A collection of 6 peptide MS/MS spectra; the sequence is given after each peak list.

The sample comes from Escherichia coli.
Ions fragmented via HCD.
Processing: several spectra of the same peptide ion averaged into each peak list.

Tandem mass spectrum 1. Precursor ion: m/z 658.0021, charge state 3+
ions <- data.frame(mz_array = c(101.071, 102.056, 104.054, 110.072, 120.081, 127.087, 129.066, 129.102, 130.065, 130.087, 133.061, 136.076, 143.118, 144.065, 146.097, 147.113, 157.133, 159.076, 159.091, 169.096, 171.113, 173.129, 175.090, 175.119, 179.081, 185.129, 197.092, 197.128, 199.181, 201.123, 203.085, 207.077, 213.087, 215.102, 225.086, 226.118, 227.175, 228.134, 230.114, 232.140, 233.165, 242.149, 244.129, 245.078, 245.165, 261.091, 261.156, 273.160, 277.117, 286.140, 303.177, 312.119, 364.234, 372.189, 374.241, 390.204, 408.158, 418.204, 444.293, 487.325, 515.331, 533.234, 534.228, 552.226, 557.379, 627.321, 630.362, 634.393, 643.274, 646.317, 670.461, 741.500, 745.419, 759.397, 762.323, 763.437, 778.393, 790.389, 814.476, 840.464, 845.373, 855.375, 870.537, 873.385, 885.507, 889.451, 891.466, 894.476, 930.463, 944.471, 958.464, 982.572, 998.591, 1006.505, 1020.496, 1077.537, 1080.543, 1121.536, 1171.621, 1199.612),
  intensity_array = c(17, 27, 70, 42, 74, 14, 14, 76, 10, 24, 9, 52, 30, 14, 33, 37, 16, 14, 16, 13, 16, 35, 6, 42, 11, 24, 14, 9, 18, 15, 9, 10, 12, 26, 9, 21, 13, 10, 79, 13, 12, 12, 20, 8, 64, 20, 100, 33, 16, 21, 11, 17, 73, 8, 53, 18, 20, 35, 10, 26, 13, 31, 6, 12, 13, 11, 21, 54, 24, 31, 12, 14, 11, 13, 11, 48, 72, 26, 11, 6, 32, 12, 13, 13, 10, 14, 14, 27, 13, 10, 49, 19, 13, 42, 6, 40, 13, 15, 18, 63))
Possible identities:
1. IIHPMGEIDAMEFLIN[Deamidated]K: probable
Theoretical neutral mass: 1970.9846 Da
Share of listed intensity explained: 32%
Identified fragments: 102.056: Imm-E, 104.054: Imm-M, 110.072: Imm-H, 120.081: Imm-F, 129.102: y1-18, 130.087: y1-17, 147.113: y1, 199.181: a2, 227.175: b2, 244.129: y2-18, 364.234: b3, 372.189: int. EFL-18, 374.241: int. FLI, 390.204: int. EFL, 408.158: int. MEF, 643.274: int. PMGEID, 778.393: b7, 790.389: b14-18^2, 891.466: b8, 1006.505: b9, 1077.537: b10

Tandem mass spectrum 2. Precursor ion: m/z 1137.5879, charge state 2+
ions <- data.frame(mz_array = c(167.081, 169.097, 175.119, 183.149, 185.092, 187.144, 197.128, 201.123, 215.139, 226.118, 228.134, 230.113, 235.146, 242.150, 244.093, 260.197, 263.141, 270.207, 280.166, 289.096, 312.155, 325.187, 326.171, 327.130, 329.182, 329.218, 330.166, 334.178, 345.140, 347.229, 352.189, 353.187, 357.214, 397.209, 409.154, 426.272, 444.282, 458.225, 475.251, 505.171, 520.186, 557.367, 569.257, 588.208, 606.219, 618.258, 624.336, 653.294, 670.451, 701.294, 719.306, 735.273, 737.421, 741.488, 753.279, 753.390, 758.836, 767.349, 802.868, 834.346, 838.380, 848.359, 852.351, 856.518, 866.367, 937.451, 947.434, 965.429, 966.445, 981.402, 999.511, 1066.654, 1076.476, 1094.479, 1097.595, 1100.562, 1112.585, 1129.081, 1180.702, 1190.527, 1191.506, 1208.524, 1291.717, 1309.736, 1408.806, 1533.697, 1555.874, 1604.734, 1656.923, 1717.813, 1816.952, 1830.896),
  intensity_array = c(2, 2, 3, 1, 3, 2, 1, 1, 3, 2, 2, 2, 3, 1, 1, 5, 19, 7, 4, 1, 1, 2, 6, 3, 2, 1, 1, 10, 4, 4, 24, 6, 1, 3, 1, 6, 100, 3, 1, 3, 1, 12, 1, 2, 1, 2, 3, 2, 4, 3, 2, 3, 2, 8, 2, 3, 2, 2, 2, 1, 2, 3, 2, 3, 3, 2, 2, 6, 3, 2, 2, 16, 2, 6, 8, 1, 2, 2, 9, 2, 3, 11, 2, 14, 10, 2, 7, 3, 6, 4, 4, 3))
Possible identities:
1. IN[Deamidated]TQC[Carbamidomethyl]TFVENPLDALIPSLK: secure
Theoretical neutral mass: 2273.1613 Da
Share of listed intensity explained: 67%
Identified fragments: 167.081: int. PS-18, 185.092: int. PS, 201.123: a2, 230.113: int. TQ, 244.093: int. EN, 260.197: y2, 289.096: int. QC[Carbamidomethyl], 312.155: b3-18, 325.187: int. NPL, 326.171: int. PLD, 327.130: int. N[Deamidated]TQ-18, 329.218: y3-18, 330.166: b3, 345.140: int. N[Deamidated]TQ, 347.229: y3, 397.209: int. PLDA, 409.154: int. C[Carbamidomethyl]TF, 426.272: y4-18, 444.282: y4, 458.225: b4, 505.171: int. N[Deamidated]TQC[Carbamidomethyl], 557.367: y5, 618.258: b5, 670.451: y6, 701.294: b6-18, 719.306: b6, 741.488: y7, 838.380: a7, 848.359: b7-18, 856.518: y8, 866.367: b7, 947.434: b8-18, 1066.654: y10, 1076.476: b9-18, 1094.479: b9, 1129.081: prec-17^2, 1180.702: y11, 1190.527: b10-18, 1191.506: b10-17, 1208.524: b10, 1291.717: y12-18, 1309.736: y12, 1408.806: y13, 1533.697: b13, 1555.874: y14, 1604.734: b14, 1656.923: y15, 1717.813: b15, 1816.952: y16, 1830.896: b16

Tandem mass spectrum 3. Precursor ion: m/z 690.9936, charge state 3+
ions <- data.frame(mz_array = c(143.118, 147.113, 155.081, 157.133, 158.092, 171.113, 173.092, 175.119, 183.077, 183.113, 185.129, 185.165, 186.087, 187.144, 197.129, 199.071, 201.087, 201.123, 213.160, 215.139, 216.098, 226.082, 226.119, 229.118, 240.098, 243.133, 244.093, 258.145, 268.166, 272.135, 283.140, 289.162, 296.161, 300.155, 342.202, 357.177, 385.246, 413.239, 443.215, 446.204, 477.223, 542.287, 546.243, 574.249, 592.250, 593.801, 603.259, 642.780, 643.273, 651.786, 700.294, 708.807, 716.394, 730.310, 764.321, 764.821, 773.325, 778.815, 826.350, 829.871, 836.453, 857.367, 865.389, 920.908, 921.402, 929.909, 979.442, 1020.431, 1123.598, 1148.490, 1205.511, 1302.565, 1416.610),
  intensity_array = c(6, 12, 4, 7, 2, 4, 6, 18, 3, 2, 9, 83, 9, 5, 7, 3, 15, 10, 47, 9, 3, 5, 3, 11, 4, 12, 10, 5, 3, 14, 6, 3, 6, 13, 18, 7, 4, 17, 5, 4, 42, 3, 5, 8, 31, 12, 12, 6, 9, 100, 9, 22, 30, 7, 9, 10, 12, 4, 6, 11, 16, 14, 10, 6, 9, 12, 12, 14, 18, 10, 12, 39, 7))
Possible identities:
1. IVEALENPGGAYQHN[Deamidated]GMNR: secure
Theoretical neutral mass: 2069.9589 Da
Share of listed intensity explained: 82%
Identified fragments: 155.081: int. PG, 157.133: int. AL-28, 158.092: y1-17, 173.092: int. EA-28, 175.119: y1, 183.077: int. EA-18, 185.129: int. AL, 185.165: a2, 186.087: int. GGA, 201.087: int. EA, 201.123: int. VE-28, 213.160: b2, 215.139: int. LE-28, 216.098: int. EN-28, 226.082: int. EN-18, 229.118: int. VE, 243.133: int. LE, 244.093: int. EN, 272.135: y2-17, 283.140: int. PGGA, 289.162: y2, 300.155: int. VEA, 342.202: b3, 357.177: int. LEN, 385.246: a4, 413.239: b4, 443.215: int. EALE, 446.204: int. PGGAY, 477.223: y4, 546.243: y9^2, 592.250: y5, 603.259: y11^2, 643.273: y12-17^2, 651.786: y12^2, 700.294: y13-17^2, 708.807: y13^2, 764.321: y14-18^2, 764.821: y14-17^2, 773.325: y14^2, 829.871: y15^2, 857.367: y7, 865.389: y16^2, 920.908: y17-18^2, 921.402: y17-17^2, 929.909: y17^2, 979.442: y18^2, 1020.431: y8, 1148.490: y10, 1205.511: y11, 1302.565: y12, 1416.610: y13

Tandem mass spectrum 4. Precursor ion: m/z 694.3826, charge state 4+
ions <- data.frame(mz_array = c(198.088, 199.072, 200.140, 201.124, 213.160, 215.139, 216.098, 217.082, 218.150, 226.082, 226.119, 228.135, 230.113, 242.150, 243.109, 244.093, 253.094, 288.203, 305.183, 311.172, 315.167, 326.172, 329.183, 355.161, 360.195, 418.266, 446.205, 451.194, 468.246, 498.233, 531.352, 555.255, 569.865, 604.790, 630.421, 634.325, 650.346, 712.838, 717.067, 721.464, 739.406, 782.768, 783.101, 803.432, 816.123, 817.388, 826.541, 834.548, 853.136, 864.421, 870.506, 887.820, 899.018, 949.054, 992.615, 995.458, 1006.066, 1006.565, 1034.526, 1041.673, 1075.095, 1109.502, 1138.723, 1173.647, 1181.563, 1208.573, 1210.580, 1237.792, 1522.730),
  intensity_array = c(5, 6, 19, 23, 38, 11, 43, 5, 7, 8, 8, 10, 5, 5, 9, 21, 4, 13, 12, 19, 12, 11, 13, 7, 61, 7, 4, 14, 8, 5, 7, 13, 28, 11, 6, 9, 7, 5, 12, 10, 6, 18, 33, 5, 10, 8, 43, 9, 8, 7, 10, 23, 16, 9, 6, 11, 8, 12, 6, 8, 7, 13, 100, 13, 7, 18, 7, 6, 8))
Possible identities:
1. ISQVPTHDVGPYQN[Deamidated]VPSKPVVILSAK: secure
Theoretical neutral mass: 2773.5014 Da
Share of listed intensity explained: 60%
Identified fragments: 198.088: int. SQ-18, 200.140: y2-18, 201.124: b2, 213.160: int. VI, 216.098: int. SQ, 218.150: y2, 228.135: int. QV, 244.093: int. QN[Deamidated], 253.094: int. HD, 305.183: y3, 311.172: b3-18, 315.167: int. SQV, 329.183: b3, 418.266: y4, 446.205: int. GPYQ, 451.194: int. PTHD, 531.352: y5, 569.865: y11^2, 630.421: y6, 650.346: b18^3, 717.067: y20^3, 783.101: y22^3, 816.123: y23^3, 826.541: y8, 853.136: b24^3, 887.820: y25^3, 949.054: y18^2, 1006.565: y19^2, 1034.526: b10, 1041.673: y10, 1075.095: y20^2, 1138.723: y11, 1237.792: y12

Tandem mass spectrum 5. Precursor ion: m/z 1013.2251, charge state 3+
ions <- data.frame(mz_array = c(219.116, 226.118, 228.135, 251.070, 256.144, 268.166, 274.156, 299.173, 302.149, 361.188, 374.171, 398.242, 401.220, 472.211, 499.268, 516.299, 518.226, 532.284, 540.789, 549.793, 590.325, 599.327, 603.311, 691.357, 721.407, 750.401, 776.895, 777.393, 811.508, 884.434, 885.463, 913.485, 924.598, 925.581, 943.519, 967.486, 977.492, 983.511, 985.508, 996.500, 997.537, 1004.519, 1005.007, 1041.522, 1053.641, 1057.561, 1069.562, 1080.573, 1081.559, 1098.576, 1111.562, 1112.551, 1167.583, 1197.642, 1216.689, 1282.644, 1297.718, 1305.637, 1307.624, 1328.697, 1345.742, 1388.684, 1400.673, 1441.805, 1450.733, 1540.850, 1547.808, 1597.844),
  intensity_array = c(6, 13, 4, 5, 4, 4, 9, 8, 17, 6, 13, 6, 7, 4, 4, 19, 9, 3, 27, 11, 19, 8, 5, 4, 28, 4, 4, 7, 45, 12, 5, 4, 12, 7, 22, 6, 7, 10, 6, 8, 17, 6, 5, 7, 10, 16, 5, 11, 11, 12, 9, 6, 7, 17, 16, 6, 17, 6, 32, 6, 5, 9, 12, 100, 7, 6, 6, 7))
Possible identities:
1. IGQVKDEN[Deamidated]ITIVWVPGAYELPLAAGALAK: probable
Theoretical neutral mass: 3036.6536 Da
Share of listed intensity explained: 37%
Identified fragments: 226.118: int. PGA, 299.173: b3, 398.242: b4, 518.226: int. PGAYE, 721.407: y15^2, 811.508: y9, 885.463: b8, 924.598: y10, 1053.641: y11, 1057.561: b19^2, 1081.559: b10-18, 1216.689: y12, 1345.742: b26-17^2, 1441.805: y15, 1540.850: y16

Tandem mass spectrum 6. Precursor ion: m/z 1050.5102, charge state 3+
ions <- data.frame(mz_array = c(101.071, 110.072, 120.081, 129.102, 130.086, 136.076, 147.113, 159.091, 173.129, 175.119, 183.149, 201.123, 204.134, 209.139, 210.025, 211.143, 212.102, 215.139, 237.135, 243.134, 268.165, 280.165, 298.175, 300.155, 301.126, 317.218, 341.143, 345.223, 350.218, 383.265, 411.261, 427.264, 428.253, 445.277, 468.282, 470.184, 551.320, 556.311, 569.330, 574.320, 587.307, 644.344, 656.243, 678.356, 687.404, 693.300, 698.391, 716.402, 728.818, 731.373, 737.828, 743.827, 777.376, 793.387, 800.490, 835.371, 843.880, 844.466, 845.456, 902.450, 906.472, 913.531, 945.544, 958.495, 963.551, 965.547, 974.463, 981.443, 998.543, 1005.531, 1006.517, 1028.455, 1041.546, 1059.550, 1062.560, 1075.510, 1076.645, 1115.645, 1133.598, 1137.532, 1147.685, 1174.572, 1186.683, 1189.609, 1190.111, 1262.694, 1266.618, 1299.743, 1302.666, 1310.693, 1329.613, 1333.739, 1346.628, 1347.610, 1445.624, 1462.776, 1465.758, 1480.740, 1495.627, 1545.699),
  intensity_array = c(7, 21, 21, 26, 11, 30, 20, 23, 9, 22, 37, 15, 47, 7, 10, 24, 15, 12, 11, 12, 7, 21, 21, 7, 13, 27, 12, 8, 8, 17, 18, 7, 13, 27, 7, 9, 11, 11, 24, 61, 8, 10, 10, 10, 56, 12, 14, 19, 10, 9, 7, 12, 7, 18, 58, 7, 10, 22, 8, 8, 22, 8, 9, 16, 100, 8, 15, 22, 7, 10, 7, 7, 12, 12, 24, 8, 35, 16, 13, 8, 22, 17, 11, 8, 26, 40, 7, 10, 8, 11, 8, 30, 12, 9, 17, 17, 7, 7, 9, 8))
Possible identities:
1. ISPIGTFQNTDN[Deamidated]GPN[Deamidated]EEADALYLIEQLGK: secure
Theoretical neutral mass: 3148.5088 Da
Share of listed intensity explained: 65%
Identified fragments: 101.071: Imm-Q, 120.081: Imm-F, 129.102: y1-18, 130.086: y1-17, 136.076: Imm-Y, 147.113: y1, 173.129: a2, 183.149: int. PI-28, 201.123: b2, 204.134: y2, 211.143: int. PI, 215.139: int. IE-28, 243.134: int. IE, 268.165: int. PIG, 280.165: b3-18, 298.175: b3, 300.155: int. DAL, 317.218: y3, 383.265: a4, 411.261: b4, 427.264: y4-18, 428.253: y4-17, 445.277: y4, 468.282: b5, 551.320: b6-18, 556.311: y5-18, 569.330: b6, 574.320: y5, 644.344: int. PIGTFQ, 687.404: y6, 698.391: b7-18, 716.402: b7, 800.490: y7, 844.466: b8, 845.456: b8 M+1, 902.450: y16^2, 945.544: y8-18, 958.495: b9, 963.551: y8, 1041.546: b10-18, 1059.550: b10, 1076.645: y9, 1147.685: y10, 1174.572: b11, 1262.694: y11, 1329.613: b13-17, 1333.739: y12, 1346.628: b13, 1347.610: b13 M+1, 1462.776: y13